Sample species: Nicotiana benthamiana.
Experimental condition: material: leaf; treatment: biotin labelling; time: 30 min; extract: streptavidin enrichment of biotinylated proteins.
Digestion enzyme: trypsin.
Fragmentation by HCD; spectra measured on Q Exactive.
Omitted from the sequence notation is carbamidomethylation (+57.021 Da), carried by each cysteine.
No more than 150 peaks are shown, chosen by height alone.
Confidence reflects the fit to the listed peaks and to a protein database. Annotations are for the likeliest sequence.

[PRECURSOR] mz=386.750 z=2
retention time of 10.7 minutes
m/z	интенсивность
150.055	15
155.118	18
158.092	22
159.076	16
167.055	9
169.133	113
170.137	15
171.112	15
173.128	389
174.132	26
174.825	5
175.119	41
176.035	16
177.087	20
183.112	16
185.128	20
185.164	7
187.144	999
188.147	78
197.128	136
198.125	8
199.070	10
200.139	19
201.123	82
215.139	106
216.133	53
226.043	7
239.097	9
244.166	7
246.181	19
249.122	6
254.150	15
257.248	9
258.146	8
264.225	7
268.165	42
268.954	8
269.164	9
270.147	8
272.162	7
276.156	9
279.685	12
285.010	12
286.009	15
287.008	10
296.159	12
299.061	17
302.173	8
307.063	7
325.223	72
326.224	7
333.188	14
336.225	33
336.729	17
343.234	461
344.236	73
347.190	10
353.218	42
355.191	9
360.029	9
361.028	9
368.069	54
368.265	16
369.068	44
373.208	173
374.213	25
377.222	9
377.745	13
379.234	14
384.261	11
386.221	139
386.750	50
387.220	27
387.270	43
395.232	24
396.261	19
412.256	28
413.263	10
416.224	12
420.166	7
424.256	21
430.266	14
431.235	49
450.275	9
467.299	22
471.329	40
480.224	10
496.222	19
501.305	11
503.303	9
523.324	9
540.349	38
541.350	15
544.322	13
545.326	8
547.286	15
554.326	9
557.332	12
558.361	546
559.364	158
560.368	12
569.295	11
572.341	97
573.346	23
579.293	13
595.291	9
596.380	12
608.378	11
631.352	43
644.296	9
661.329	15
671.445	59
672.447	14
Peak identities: 173.128 -> int(IS-CO); 174.132 -> int(IS-CO) iso1; 183.112 -> int(IS-H2O); 187.144 -> a2; 188.147 -> a2 iso1; 197.128 -> b2-H2O; 198.125 -> int(SK-H2O); 201.123 -> int(IS); 215.139 -> b2; 216.133 -> int(SK); 246.181 -> y2; 279.685 -> y5 2+; 302.173 -> b3; 325.223 -> y3-H2O; 326.224 -> y3-H2O iso1; 336.225 -> y6 2+; 336.729 -> y6 2+ iso1; 343.234 -> y3; 344.236 -> y3 iso1; 377.745 -> precursor-H2O 2+; 386.750 -> precursor 2+; 412.256 -> b4-H2O; 413.263 -> b4-H2O iso1; 430.266 -> b4; 471.329 -> y4; 540.349 -> y5-H2O; 541.350 -> y5-H2O iso1; 558.361 -> y5; 559.364 -> y5 iso1; 560.368 -> y5 iso2; 608.378 -> b6-H2O; 671.445 -> y6; 672.447 -> y6 iso1
Best hit: TISKPVK
How sure: very strong, 99%
Modifications: none
Molecular formula: C35H65N9O10
Calculated monoisotopic mass: 771.4854 Da
Matched intensity: 67%
Backbone bonds with an ion: 5 of 6
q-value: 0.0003
Measured neutral mass: 771.485 Da